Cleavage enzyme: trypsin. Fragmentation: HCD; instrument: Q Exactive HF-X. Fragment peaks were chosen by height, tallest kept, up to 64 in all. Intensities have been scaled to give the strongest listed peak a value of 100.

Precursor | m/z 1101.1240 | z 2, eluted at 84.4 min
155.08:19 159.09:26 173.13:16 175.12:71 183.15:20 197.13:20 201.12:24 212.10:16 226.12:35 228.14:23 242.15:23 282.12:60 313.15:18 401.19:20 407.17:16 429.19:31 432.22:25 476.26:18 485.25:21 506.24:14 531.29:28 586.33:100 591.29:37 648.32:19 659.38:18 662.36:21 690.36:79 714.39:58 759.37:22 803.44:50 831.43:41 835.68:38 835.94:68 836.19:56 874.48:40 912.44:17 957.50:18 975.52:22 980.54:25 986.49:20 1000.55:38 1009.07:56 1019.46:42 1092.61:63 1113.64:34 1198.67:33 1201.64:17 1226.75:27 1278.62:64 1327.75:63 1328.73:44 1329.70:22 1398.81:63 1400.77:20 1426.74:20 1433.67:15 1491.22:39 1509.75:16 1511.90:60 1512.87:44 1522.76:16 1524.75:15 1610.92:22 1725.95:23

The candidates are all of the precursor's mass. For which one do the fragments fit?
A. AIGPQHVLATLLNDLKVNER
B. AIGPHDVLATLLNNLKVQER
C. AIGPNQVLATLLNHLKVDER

Option B: AIGPHDVLATLLNNLKVQER. Compare the matched b and y ions: 4 for A, 16 for B and 4 for C.

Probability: 99%
Peak assignments:
mz,ion
175.12,y1
242.15,b3
407.17,int. GPHD
432.22,y3
476.26,b5
531.29,y4
591.29,b6
659.38,y5
662.36,a7
690.36,b7
803.44,b8
874.48,b9
975.52,b10
1000.55,y8
1009.07,y18(2+)
1092.61,parent-NH3(2+)
1113.64,y9
1398.81,y12
1511.90,y13